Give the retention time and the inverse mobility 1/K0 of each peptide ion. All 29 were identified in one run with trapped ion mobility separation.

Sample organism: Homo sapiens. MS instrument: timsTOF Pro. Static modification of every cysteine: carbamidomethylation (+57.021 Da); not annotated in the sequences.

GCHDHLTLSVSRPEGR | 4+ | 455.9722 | 27.4 min | 0.814
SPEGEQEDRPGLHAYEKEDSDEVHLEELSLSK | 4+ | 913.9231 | 51.6 min | 1.050
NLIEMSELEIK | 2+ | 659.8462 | 71.9 min | 0.992
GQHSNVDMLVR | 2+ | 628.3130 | 29.5 min | 0.947
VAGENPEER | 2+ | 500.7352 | 13.2 min | 0.812
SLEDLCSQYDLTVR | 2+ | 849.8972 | 65.8 min | 1.088
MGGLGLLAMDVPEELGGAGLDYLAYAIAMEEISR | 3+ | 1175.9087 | 114.5 min | 1.174
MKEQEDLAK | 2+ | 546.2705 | 13.9 min | 0.883
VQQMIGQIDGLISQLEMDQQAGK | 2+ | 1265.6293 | 100.0 min | 1.309
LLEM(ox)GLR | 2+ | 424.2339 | 33.6 min | 0.780
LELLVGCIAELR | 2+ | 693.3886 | 94.2 min | 0.978
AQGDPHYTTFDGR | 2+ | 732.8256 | 28.0 min | 0.989
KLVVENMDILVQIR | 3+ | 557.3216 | 74.7 min | 0.866
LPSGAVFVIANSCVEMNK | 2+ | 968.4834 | 74.0 min | 1.157
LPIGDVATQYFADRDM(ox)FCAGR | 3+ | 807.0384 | 73.7 min | 0.991
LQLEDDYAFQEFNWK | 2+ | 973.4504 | 84.7 min | 1.147
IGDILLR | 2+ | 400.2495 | 50.5 min | 0.763
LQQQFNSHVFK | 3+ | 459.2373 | 34.9 min | 0.766
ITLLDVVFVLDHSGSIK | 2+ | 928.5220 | 105.0 min | 1.214
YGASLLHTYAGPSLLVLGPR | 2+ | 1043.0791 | 80.2 min | 1.243
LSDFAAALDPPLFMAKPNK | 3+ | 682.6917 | 83.2 min | 0.952
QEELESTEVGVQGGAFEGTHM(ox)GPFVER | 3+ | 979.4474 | 59.6 min | 1.193
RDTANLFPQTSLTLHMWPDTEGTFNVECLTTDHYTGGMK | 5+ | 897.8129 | 90.0 min | 1.077
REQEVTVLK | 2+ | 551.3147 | 22.0 min | 0.905
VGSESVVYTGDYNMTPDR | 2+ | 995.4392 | 52.5 min | 1.138
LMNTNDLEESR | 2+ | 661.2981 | 36.3 min | 0.950
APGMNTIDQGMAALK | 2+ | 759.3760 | 60.2 min | 1.028
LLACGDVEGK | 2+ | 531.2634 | 30.9 min | 0.867
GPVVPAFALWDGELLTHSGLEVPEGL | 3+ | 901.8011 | 109.7 min | 0.988